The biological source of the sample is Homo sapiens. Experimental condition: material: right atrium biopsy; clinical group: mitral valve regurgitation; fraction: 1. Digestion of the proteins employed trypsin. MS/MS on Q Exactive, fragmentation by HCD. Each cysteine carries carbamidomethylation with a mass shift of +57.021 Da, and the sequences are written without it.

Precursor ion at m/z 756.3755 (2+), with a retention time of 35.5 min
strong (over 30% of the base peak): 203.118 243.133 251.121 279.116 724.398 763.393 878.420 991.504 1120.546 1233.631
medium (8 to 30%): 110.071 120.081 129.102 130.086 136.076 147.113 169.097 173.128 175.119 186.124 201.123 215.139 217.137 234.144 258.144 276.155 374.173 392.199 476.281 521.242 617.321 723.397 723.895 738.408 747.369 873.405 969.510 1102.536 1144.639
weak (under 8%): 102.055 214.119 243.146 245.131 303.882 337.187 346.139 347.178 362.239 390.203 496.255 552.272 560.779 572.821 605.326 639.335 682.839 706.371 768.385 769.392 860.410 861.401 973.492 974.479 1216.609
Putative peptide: FMIELDGTENKSK
Chance of being right: 99%
Mass error: +1.8 ppm | Intensity explained: 71% | Cleavages seen: 12 of 12 | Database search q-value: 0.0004 | Source protein: Beta-enolase (ENO3, P13929) | Residues: 93-105 | Taxon: Homo sapiens
Fragment annotation:
m/z 102.06: immonium E
m/z 120.08: immonium F
m/z 129.10: y1-H2O+
m/z 130.09: y1-NH3+
m/z 147.11: y1+
m/z 215.14: int(IE-CO)
m/z 217.14: int(MI-CO)
m/z 234.14: y2+
m/z 243.13: int(IE)
m/z 243.15: int(NK)
m/z 245.13: int(MI)
m/z 251.12: a2+
m/z 279.12: b2+
m/z 362.24: y3+
m/z 374.17: int(MIE)
m/z 392.20: b3+
m/z 476.28: y4+
m/z 496.26: y9++
m/z 521.24: b4+
m/z 560.78: y10++
m/z 605.33: y5+
m/z 617.32: y11++
m/z 682.84: y12++
m/z 706.37: y6+
m/z 747.37: prec-H2O++
m/z 763.39: y7+
m/z 860.41: y8-H2O+
m/z 861.40: y8-NH3+
m/z 878.42: y8+
m/z 973.49: y9-H2O+
m/z 974.48: y9-NH3+
m/z 991.50: y9+
m/z 1102.54: y10-H2O+
m/z 1120.55: y10+
m/z 1216.61: y11-NH3+
m/z 1233.63: y11+